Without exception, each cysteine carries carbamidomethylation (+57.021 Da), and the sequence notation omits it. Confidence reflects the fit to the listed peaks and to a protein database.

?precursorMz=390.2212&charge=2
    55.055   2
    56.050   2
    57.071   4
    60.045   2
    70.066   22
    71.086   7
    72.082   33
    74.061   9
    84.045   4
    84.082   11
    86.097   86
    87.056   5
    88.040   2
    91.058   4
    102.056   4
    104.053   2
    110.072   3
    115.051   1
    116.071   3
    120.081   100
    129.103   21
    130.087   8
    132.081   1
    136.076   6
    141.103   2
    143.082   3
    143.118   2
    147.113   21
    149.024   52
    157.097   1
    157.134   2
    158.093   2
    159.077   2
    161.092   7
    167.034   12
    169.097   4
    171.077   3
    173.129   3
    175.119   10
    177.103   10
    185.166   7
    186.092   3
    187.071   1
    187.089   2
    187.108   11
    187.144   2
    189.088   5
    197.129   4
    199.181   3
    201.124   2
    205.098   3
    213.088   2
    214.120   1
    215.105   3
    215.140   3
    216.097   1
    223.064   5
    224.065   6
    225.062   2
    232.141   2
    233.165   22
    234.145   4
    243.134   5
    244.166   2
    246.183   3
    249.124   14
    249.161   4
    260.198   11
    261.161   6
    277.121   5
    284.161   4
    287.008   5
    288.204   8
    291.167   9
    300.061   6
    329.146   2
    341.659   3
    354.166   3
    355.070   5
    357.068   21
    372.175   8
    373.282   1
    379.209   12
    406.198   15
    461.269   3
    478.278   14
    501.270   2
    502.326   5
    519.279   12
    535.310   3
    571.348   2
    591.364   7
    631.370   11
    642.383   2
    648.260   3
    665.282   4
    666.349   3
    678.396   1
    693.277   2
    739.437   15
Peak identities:
175.119  y1 +R
232.141  y2 +G
379.209  y3 +F
478.278  y4 +V
591.364  y5 +L
678.396  y6 +S
189.088  b2 +TS
158.093  y1-NH3
171.077  b2-H2O
284.161  b3-H2O
74.061  a1
161.092  a2
60.045  immonium S
72.082  immonium V
86.097  immonium L/I
120.081  immonium F
Putative IDs:
1) TSLVFGR, 99%
Molecular formula: C35H58N10O10; Precursor error: -7.5 ppm; Bond coverage: 6 of 6; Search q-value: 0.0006; Taxon: Sordaria macrospora; Observed mass: 778.428 Da

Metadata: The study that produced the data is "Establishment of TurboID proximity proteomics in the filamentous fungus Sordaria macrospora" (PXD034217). The sample analysed here came from Sordaria macrospora. The digestion used trypsin. The instrument was Q Exactive HF. Charge deconvolution was applied to those fragments whose charge was readable.